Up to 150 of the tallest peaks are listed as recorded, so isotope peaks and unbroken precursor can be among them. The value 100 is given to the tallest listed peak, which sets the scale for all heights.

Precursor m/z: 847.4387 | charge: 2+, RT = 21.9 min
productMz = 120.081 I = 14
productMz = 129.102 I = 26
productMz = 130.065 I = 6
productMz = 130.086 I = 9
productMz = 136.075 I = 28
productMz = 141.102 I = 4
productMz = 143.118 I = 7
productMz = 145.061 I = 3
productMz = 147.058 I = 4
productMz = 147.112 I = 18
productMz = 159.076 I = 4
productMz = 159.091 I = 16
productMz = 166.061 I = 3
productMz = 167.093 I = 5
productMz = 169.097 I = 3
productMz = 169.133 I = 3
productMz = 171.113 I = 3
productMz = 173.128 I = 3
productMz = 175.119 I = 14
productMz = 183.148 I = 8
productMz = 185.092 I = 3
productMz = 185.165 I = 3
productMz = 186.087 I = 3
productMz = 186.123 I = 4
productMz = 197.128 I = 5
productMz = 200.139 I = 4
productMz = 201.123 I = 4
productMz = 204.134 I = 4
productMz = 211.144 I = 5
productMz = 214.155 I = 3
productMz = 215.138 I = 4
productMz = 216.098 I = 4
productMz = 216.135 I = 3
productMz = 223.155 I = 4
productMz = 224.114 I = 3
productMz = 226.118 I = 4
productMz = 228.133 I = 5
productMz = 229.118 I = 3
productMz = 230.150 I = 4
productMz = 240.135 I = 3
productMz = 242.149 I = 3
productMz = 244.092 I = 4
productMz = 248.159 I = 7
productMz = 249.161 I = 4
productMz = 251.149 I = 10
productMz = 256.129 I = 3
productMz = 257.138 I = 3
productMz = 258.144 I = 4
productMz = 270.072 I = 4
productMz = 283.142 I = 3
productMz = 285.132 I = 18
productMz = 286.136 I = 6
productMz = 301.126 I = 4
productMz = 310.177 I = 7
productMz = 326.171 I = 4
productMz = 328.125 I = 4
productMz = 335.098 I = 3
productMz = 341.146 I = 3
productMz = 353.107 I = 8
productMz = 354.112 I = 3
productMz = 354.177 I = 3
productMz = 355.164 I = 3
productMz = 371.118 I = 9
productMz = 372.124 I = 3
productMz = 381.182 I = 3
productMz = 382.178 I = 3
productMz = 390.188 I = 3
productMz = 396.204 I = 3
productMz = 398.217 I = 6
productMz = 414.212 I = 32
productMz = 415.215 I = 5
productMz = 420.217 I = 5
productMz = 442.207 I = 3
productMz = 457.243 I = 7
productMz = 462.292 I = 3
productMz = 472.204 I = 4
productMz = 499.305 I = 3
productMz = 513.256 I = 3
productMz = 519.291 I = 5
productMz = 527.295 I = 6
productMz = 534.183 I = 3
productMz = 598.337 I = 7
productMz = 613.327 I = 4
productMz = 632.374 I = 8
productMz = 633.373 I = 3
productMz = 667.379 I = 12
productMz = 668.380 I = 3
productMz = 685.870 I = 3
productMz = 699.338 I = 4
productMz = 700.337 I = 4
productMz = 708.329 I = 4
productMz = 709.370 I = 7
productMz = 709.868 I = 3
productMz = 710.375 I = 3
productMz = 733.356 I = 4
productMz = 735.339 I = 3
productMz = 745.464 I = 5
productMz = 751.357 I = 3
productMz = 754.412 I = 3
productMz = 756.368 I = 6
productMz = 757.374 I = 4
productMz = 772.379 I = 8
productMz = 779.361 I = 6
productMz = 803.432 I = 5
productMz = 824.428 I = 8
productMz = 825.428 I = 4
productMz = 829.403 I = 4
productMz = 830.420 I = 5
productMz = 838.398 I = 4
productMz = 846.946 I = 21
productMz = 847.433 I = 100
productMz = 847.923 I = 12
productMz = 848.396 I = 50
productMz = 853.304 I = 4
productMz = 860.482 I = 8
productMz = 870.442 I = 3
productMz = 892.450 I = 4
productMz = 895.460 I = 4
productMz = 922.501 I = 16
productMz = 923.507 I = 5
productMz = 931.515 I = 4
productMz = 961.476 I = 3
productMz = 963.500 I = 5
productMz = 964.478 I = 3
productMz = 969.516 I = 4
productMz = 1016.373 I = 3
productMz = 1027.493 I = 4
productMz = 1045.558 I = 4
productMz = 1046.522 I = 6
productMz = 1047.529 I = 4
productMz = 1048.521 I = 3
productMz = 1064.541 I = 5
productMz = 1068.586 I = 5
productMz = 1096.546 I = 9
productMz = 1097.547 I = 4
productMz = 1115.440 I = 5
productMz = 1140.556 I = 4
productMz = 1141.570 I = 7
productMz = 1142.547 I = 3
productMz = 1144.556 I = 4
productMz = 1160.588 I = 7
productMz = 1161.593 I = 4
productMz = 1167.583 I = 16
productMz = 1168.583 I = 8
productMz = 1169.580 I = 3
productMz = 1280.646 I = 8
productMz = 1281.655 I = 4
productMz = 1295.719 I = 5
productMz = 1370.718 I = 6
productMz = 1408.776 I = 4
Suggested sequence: IYHLAC(+71.04)PASPIFYK, fairly confident, 90%
Elemental formula: C82H120N18O19S
Precursor error: -4.1 ppm
Explained peaks: 120.08 = imm(F) | 129.10 = y1-H2O | 130.09 = y1-NH3 | 136.08 = imm(Y) | 147.11 = y1 | 256.13 = internal-PAS | 310.18 = y2 | 396.20 = b3-H2O | 414.21 = b3 | 415.22 = b3 isotope | 457.24 = y3 | 527.30 = b4 | 598.34 = b5 | 667.38 = y5 | 668.38 = y5 isotope | 709.37 = y12 2+ | 709.87 = y12 2+ isotope | 710.38 = y12 2+ 2nd isotope | 754.41 = y6 | 772.38 = b6 | 922.50 = y8 | 923.51 = y8 isotope | 1027.49 = b9 | 1096.55 = y9 | 1097.55 = y9 isotope | 1167.58 = y10 | 1168.58 = y10 isotope | 1169.58 = y10 2nd isotope

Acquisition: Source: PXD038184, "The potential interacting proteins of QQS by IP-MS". The biological material was derived from Arabidopsis thaliana. The sample: material: anthers; time: flower stage 12-15; extract: immunoprecipitate. The digest was prepared with trypsin. Instrument: LTQ (fragmentation by HCD).